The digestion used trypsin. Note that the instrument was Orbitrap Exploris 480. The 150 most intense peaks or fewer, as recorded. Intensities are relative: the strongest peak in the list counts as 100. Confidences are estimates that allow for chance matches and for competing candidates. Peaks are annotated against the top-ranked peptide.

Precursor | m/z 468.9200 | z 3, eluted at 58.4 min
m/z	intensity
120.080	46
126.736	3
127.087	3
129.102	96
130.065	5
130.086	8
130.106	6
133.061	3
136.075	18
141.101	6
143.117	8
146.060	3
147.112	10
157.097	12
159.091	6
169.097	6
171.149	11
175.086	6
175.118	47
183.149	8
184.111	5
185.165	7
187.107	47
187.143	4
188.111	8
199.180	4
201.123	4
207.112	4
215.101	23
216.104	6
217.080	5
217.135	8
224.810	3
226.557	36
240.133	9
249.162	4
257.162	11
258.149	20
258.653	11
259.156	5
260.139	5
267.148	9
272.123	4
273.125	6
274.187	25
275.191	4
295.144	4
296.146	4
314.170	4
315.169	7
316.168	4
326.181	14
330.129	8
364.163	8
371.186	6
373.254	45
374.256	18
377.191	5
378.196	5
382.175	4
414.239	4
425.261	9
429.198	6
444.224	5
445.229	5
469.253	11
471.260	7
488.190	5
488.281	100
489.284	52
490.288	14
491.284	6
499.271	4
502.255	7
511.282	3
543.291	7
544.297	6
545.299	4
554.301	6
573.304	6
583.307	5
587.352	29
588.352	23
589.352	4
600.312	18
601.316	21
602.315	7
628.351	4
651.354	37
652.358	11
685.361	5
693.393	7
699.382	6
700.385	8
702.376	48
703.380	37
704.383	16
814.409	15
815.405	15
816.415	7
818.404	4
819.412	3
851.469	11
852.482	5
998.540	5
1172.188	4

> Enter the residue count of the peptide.
11 residues.

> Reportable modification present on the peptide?
None.

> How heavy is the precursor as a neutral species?
1403.738 Da, calculated as (m/z − 1.00728) × 3.

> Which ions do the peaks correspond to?
Imm-F at 120.080 | y1 at 175.118 | b2 at 260.139 | y5^2 at 326.181 | y3 at 425.261 | y4 at 554.301 | y9^2 at 573.304 | y10-H2O^2 at 628.351 | y5 at 651.354 | y5 iso1 at 652.358 | y7 at 851.469 | y8 at 998.540

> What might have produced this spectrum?
MKFFSLPEHIR
Match probability: 99%
Likely also present: KEWVGVDVDVVR, 3+, precursor 467.59. Ions: y2 at 274.187 | y3 at 373.254 | b3 at 444.224 | y4 at 488.281 | b4 at 543.291 | y5 at 587.352 | b5 at 600.312 | b6 at 699.382 | y6 at 702.376 | b7 at 814.409